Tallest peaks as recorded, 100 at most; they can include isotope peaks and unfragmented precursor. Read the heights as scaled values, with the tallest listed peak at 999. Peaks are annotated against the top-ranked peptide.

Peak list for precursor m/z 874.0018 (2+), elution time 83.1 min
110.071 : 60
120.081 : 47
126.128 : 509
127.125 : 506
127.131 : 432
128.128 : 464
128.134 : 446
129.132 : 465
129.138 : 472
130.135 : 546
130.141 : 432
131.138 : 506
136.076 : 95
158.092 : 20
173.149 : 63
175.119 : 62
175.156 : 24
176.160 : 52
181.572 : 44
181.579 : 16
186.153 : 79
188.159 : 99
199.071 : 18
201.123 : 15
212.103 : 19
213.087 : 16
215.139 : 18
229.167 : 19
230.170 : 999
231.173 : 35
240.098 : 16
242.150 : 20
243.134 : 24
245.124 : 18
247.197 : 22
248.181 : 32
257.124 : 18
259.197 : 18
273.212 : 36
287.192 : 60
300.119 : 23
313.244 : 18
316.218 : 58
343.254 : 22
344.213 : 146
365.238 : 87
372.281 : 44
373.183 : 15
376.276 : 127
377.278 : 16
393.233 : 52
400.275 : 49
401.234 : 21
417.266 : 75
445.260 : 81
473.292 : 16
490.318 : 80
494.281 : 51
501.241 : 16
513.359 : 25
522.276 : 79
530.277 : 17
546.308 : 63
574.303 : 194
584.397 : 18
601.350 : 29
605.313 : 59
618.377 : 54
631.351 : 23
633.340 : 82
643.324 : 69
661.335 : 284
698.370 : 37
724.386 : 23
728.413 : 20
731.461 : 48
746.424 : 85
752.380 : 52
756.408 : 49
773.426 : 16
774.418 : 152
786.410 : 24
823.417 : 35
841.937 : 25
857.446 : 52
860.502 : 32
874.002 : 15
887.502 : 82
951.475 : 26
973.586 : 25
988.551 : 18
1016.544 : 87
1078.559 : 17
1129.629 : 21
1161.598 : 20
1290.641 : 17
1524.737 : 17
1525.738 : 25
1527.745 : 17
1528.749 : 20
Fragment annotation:
* 126.128 = tag reporter
* 127.125 = tag reporter
* 127.131 = tag reporter
* 128.128 = tag reporter
* 128.134 = tag reporter
* 129.132 = tag reporter
* 129.138 = tag reporter
* 130.135 = tag reporter
* 130.141 = tag reporter
* 131.138 = tag reporter
* 230.170 = whole tag
* 231.173 = whole tag 13C
* 316.218 = a(1)
* 344.213 = b(1)
* 376.276 = y(1)
* 377.278 = y(1) 13C
* 417.266 = a(2)
* 445.260 = b(2)
* 473.292 = y(2)-NH3
* 490.318 = y(2)
* 546.308 = a(3)
* 574.303 = b(3)
* 601.350 = y(3)-NH3
* 618.377 = y(3)
* 633.340 = a(4)
* 643.324 = b(4)-H2O
* 661.335 = b(4)
* 731.461 = y(4)
* 746.424 = a(5)
* 756.408 = b(5)-H2O
* 774.418 = b(5)
* 860.502 = y(5)
* 874.002 = parent++
* 887.502 = b(6)
* 973.586 = y(6)
* 988.551 = a(7)
* 1016.544 = b(7)
* 1129.629 = b(8)
Top candidate: [+229.1629]-NTESIIELQNK[+229.1629]
P(correct): 99%
Error: -2.2 ppm
Share of listed intensity explained: 79%
Organism: Mus musculus
Residues the ladder does not order: none

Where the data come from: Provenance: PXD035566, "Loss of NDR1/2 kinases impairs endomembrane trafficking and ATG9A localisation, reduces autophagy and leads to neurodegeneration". Organism(s): Mus musculus. The sample: strain: C57BL/6J background; material: hippocampus; time: postnatal day 20; extract: total proteome (phospho-enrichment flow-through), high-pH reversed-phase fraction; tmt mix: 5 control and 5 Ndr1/2 double knockout hippocampi; fraction: high-pH fraction 4. Cleaved with trypsin. How were the spectra acquired? On Orbitrap Eclipse, using HCD.